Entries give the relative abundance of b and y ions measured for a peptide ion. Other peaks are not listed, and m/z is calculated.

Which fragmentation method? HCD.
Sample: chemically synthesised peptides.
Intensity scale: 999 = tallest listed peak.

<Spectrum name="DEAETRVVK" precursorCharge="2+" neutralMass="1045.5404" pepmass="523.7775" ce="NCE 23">
<peak_mz>147.113 245.077 246.181 316.114 401.190 401.743 466.264 602.398 731.441 801.374 802.478 900.442</peak_mz>
<RelativeIntensity>889 979 310 160 190 759 929 370 340 440 659 999</RelativeIntensity>
<label>"y1" "b2" "y2" "b3" "b7 2+" "y7 2+" "y8 2+" "y5" "y6" "b7" "y7" "b8"</label>
</Spectrum>

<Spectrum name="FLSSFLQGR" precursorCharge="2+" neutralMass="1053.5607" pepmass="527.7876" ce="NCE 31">
<peak_mz>175.119 232.140 261.160 348.192 360.199 435.224 473.283 620.352 707.383 794.416 907.500</peak_mz>
<RelativeIntensity>10 40 160 20 60 10 110 100 160 999 80</RelativeIntensity>
<label>"y1" "y2" "b2" "b3" "y3" "b4" "y4" "y5" "y6" "y7" "y8"</label>
</Spectrum>

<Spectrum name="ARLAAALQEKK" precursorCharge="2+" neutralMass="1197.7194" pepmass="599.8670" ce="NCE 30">
<peak_mz>147.113 275.208 334.216 404.250 526.814 554.341 667.425 795.484 924.526 971.588 1052.621</peak_mz>
<RelativeIntensity>312 437 62 125 62 250 375 562 999 62 312</RelativeIntensity>
<label>"y1" "y2" "b7 2+" "y3" "b10 2+" "b6" "b7" "b8" "b9" "y9" "b10"</label>
</Spectrum>

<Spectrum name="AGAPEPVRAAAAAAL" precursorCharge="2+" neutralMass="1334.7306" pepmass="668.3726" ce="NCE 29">
<peak_mz>129.066 132.102 200.103 203.139 274.176 297.156 345.213 416.250 425.233 426.198 455.777 460.751 496.270 531.788 567.307 568.825 602.825 714.426 778.421 849.458 910.547 920.495 991.532 1039.589 1062.569 1133.606 1136.642 1204.643</peak_mz>
<RelativeIntensity>70 240 120 539 100 40 40 20 30 100 20 190 719 999 440 240 80 40 50 80 500 130 270 50 490 629 140 170</RelativeIntensity>
<label>"b2" "y1" "b3" "y2" "y3" "b4" "y4" "y5" "b9 2+" "b5" "y10 2+" "b10 2+" "b11 2+" "b12 2+" "b13 2+" "y12 2+" "b14 2+" "y8" "b8" "b9" "y10" "b10" "b11" "y11" "b12" "b13" "y12" "b14"</label>
</Spectrum>

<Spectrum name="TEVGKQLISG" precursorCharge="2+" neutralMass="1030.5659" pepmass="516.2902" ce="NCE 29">
<peak_mz>163.071 231.098 276.155 330.166 378.716 387.187 401.245 435.258 478.774 515.282 517.298 643.341 645.393 702.414 756.425 801.483 869.509</peak_mz>
<RelativeIntensity>689 999 60 90 150 20 100 60 70 50 20 130 40 320 579 649 390</RelativeIntensity>
<label>"y2" "b2" "y3" "b3" "b7 2+" "b4" "y8 2+" "b8 2+" "b9 2+" "b5" "y5" "b6" "y6" "y7" "b7" "y8" "b8"</label>
</Spectrum>

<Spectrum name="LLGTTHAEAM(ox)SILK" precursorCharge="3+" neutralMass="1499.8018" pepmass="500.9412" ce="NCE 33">
<peak_mz>147.113 227.175 260.197 284.197 373.281 460.313 508.266 558.790 607.348 609.313 637.824 678.385 694.366 807.428 878.465 1116.572 1128.535 1241.620</peak_mz>
<RelativeIntensity>250 250 260 10 20 50 420 170 30 70 999 90 440 150 270 20 50 10</RelativeIntensity>
<label>"y1" "b2" "y2" "b3" "y3" "y4" "y9 2+" "y10 2+" "y5" "y11 2+" "y12 2+" "y6" "y13 2+" "y7" "y8" "y10" "b11" "b12"</label>
</Spectrum>

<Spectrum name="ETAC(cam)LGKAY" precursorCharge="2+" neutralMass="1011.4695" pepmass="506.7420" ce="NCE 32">
<peak_mz>182.081 231.098 253.118 302.135 356.178 381.213 391.697 438.235 462.165 551.319 575.249 711.349 782.387 831.403 883.434</peak_mz>
<RelativeIntensity>689 180 240 20 200 230 30 999 40 549 20 340 280 70 40</RelativeIntensity>
<label>"y1" "b2" "y2" "b3" "y6 2+" "y3" "y7 2+" "y4" "b4" "y5" "b5" "y6" "y7" "b8" "y8"</label>
</Spectrum>

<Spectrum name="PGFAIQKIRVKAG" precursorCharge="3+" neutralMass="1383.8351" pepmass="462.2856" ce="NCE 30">
<peak_mz>147.076 155.081 275.171 302.150 373.187 386.264 450.293 486.271 506.309 506.835 530.341 542.353 614.330 615.888 619.890 643.425 644.398 771.520 899.578 1012.663</peak_mz>
<RelativeIntensity>50 200 40 80 120 20 60 70 20 140 70 270 20 290 80 130 999 130 120 30</RelativeIntensity>
<label>"y2" "b2" "y3" "b3" "b4" "y7 2+" "y8 2+" "b5" "b9 2+" "y9 2+" "y5" "y10 2+" "b6" "y11 2+" "b11 2+" "y6" "y12 2+" "y7" "y8" "y9"</label>
</Spectrum>

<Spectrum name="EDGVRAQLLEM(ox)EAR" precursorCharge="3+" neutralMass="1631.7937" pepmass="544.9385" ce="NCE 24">
<peak_mz>175.119 245.077 246.156 261.621 326.142 375.199 378.685 382.684 435.227 439.226 491.769 522.234 556.291 616.824 651.277 666.359 694.869 752.383 756.363 764.361 869.448 877.445 982.532</peak_mz>
<RelativeIntensity>40 60 90 50 110 130 30 220 70 60 20 380 20 140 999 30 400 110 60 330 110 90 20</RelativeIntensity>
<label>"y1" "b2" "y2" "y4 2+" "y5 2+" "y3" "b7 2+" "y6 2+" "b8 2+" "y7 2+" "b9 2+" "y4" "b10 2+" "y10 2+" "y5" "y11 2+" "y12 2+" "y13 2+" "b7" "y6" "b8" "y7" "b9"</label>
</Spectrum>

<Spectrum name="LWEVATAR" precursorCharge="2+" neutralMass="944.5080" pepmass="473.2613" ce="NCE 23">
<peak_mz>175.119 300.171 347.204 416.719 418.241 429.213 517.309 528.282 646.352 832.431</peak_mz>
<RelativeIntensity>20 400 50 90 170 120 250 30 999 120</RelativeIntensity>
<label>"y1" "b2" "y3" "y7 2+" "y4" "b3" "y5" "b4" "y6" "y7"</label>
</Spectrum>